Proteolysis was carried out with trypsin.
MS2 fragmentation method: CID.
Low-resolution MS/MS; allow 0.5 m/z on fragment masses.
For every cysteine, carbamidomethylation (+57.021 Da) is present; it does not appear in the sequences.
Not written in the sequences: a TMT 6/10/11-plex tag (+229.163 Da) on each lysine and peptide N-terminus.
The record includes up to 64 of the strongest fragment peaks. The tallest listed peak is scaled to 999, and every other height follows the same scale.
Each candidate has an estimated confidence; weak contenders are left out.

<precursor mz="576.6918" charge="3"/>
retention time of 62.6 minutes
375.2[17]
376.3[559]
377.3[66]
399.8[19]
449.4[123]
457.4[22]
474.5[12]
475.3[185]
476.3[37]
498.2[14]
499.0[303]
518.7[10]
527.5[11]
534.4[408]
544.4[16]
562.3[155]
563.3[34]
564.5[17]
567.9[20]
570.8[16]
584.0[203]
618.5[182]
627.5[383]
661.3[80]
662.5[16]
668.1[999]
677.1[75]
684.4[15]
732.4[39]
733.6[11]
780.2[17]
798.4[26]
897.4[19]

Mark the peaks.
mz,ion
376.3,y1
475.3,y2
562.3,y3
661.3,y4
732.4,y5
798.4,b6
897.4,b7
449.4,b7^2+
499.0,b8^2+
534.4,b9^2+
584.0,b10^2+
627.5,b11^2+
677.1,b12^2+
618.5,b11-18^2+
668.1,b12-18^2+
377.3,y1 13C
476.3,y2 13C
563.3,y3 13C
662.5,y4 13C
733.6,y5 13C

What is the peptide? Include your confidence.
SPMPGVVVAVSVK, probability 99%

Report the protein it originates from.
Propionyl-CoA carboxylase alpha chain, mitochondrial (PCCA, P05165), residues 664 to 676.